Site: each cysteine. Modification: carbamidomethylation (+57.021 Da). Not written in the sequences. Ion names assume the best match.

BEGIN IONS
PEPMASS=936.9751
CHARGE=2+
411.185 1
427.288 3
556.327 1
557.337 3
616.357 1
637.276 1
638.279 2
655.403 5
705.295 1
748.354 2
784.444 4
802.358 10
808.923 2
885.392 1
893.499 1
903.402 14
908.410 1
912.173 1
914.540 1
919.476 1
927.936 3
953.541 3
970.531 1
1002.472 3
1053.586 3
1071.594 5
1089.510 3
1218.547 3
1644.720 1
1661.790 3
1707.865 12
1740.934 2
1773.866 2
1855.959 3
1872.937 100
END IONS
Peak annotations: 427.29 [b(3)], 556.33 [b(4)], 637.28 [int(PEHCI)], 655.40 [b(5)], 705.30 [y(5)], 784.44 [b(6)], 802.36 [y(6)], 885.39 [y(7)-18], 903.40 [y(7)], 970.53 [b(8)], 1002.47 [y(8)], 1053.59 [b(9)-18], 1071.59 [b(9)], 1089.51 [y(9)], 1218.55 [y(10)], 1707.87 [b(14)], 1773.87 [y(14)], 1872.94 [precursor]
Call: VLK[hydroxyisobutyryl]EVESVTPEHCIF
Estimated confidence: 0.90
Could also be: n/a
Elemental formula: C84H133N19O27S; Error: +0.9 ppm; Explained intensity: 84%; Species: Mus musculus; Neutral mass: 1871.936 Da; Residues the ladder does not order: L2-K3, E11-I14

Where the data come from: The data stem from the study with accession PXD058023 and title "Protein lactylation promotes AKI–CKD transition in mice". The sample was obtained from Mus musculus. The digest was prepared with trypsin. Spectra from timsTOF Pro. Processing: isotope clusters collapsed and converted to charge 1; other peaks left as measured.